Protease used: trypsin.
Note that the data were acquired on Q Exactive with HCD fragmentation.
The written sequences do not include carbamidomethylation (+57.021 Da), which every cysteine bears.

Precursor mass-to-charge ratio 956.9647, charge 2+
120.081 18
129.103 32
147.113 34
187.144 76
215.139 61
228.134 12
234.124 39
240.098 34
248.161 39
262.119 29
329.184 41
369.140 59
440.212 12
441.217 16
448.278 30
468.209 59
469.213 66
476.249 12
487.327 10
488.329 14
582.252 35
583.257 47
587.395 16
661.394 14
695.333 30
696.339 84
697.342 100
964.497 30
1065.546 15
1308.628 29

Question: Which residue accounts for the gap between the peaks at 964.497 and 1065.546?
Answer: A difference of 101.049 is observed; it matches threonine (T), residue mass 101.048.

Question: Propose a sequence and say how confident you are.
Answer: {"TLNFEDQTSTDNVSITK": "99%"}

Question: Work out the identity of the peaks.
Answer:
y1	147.113
y2	248.161
y4	448.278
y6	661.394
y9	964.497
y10	1065.546
y12	1308.628
b2	215.139
b3	329.184
b4	476.249
y1-18	129.103
a2	187.144
immonium F	120.081